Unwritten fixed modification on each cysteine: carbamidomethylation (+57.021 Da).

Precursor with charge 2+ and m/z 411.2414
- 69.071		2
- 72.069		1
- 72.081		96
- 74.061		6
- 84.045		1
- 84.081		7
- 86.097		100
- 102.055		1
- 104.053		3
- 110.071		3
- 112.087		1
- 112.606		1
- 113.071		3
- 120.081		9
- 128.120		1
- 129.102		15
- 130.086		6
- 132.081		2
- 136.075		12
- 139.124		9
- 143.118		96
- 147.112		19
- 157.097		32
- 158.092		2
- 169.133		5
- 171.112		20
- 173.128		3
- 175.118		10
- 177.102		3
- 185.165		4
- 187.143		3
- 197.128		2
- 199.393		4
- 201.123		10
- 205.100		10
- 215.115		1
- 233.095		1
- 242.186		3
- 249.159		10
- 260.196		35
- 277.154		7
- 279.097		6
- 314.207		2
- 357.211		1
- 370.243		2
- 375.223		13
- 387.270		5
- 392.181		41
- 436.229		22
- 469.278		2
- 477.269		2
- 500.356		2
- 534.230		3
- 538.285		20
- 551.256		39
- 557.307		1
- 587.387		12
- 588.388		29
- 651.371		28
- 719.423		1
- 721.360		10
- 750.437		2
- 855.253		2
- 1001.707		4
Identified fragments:
147.112: y1+ +K
260.196: y2+ +L
375.223: y3+ +D
538.285: y4+ +Y
651.371: y5+ +L
750.437: y6+ +V
171.112: b2+ +AV
129.102: y1-H2O+
130.086: y1-NH3+
242.186: y2-H2O+
357.211: y3-H2O+
143.118: a2+
249.159: LY-CO internal
277.154: LY internal
279.097: YD internal
392.181: LYD internal
72.081: imm. V
84.081: imm. K-NH3
86.097: imm. L/I
136.075: imm. Y
Peptide matches:
1. AVLYDLK (prob. 99%)
PTMs: none; Molecular formula: C39H64N8O11; Share of listed intensity explained: 66%; Cleavages seen: 6 of 6; Source protein: NADH dehydrogenase [ubiquinone] 1 beta subcomplex subunit 9 (G4VNA0); Organism: Schistosoma mansoni; Precursor neutral mass: 820.468 Da; Residues the ladder does not order: none

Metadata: Sample organism: Schistosoma mansoni. The sample: material: esophageal fragment of adult worm; time: adult, 45 days after mouse infection. Digestion: trypsin. Instrument = Q Exactive HF.